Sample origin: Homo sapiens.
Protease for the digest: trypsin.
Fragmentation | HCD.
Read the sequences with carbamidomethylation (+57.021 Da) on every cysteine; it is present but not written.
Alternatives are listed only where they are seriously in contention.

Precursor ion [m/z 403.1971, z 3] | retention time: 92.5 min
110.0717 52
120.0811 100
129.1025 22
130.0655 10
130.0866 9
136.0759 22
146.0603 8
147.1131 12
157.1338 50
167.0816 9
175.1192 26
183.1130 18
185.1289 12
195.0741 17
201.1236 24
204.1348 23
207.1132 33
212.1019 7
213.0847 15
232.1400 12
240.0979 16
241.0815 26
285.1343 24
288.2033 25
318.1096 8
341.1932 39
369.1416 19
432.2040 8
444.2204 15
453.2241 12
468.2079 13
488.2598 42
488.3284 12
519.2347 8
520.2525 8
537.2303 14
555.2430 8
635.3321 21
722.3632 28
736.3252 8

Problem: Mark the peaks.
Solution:
ion	m/z
immonium F	120.0811
immonium H	110.0717
y4	488.2598
y3	341.1932
y6	722.3632
b2-NH3	241.0815
int. FH	285.1343
y2	204.1348
y1-H2O	129.1025
y5	635.3321
b3-H2O	369.1416
b2-H2O	240.0979
b4-H2O	468.2079
y1	147.1131
y1-NH3	130.0866
b5-H2O	555.2430
int. FFH	432.2040
int. SFFH	519.2347

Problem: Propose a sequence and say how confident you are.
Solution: {"QEEVSFFHGK": "confident"}

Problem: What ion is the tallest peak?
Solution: The annotation at m/z 120.0811 is immonium F, which stands for the immonium ion of phenylalanine.

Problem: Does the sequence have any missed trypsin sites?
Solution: No missed cleavages.

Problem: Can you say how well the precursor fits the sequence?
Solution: The calculated value is m/z 403.1963, and the resulting error is +2.1 ppm.